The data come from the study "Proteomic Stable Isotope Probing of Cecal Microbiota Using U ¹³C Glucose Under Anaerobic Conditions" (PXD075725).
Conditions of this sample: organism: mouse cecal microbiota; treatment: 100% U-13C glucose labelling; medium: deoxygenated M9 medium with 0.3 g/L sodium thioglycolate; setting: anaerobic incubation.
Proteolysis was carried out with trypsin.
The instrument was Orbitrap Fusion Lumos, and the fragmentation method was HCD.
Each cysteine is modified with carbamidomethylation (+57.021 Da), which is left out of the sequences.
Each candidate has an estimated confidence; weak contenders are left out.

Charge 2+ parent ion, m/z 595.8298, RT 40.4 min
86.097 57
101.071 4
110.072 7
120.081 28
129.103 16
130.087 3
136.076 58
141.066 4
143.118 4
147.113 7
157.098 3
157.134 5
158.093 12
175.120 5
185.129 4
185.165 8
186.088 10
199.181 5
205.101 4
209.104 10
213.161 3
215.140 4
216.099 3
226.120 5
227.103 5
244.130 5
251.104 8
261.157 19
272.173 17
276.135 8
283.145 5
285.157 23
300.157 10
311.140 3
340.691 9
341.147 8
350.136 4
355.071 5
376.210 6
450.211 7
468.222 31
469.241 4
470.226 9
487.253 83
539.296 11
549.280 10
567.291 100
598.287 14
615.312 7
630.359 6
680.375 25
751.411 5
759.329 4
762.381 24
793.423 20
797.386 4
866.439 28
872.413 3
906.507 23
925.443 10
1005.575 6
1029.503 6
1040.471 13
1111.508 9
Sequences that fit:
1. NAVIYEVNLR (confidence 99%)
Calculated mass: 1189.6455 Da | Mass error: -0.4 ppm | Cleavages seen: 5 of 9 | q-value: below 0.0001 | Stretches of unproven order: N1-A2, E6-L9
Peak identities: 136.076 [Y immonium]; 86.097 [L/I immonium]; 906.507 [y7]; 285.157 [b3]; 793.423 [y6]; 158.093 [a2]; 186.088 [b2]; 630.359 [y5]; 1005.575 [y8]; 175.120 [y1]